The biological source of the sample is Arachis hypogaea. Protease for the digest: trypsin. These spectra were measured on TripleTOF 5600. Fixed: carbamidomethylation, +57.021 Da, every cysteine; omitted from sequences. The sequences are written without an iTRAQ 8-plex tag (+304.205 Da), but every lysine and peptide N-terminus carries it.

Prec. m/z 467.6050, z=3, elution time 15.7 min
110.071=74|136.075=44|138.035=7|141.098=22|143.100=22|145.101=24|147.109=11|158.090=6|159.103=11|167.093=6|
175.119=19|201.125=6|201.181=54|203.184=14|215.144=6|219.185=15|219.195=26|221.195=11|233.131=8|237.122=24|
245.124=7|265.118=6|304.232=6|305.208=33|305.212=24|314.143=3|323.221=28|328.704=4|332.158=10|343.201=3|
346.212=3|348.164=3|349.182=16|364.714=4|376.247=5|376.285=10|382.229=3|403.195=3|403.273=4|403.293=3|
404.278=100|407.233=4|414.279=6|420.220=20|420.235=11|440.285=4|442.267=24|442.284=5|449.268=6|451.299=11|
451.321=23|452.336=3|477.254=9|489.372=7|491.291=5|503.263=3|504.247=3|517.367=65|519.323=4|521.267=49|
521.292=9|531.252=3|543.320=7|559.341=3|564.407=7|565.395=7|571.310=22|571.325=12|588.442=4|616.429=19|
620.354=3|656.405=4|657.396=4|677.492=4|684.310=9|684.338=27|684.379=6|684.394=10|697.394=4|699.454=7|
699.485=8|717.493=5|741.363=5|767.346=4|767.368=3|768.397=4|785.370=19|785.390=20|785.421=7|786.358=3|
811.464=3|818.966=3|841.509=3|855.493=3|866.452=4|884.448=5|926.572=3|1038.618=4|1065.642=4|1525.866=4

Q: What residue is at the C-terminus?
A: That is arginine (R).

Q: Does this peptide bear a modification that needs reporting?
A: No, there is none to report.

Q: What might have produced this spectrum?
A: VLVTYTASSR (prob. 0.99)

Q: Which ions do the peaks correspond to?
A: 175.119 (y1); 349.182 (y3); 420.220 (y4); 521.267 (y5); 684.338 (y6); 785.370 (y7); 884.448 (y8); 404.278 (b1); 517.367 (b2); 616.429 (b3); 717.493 (b4); 158.090 (y1-17); 245.124 (y2-17); 332.158 (y3-17); 403.195 (y4-17); 503.263 (y5-18); 504.247 (y5-17); 767.368 (y7-18); 866.452 (y8-18); 376.285 (a1); 489.372 (a2); 588.442 (a3); 136.075 (immonium Y); 305.212 (tag ion)

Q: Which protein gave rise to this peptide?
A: Legume lectin domain-containing protein (Ahy_A09g041451, A0A445BCT0), residues 194 to 203; it is shared, with other genes numbering 1.

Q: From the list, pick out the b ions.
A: b1, b2, b3 and b4.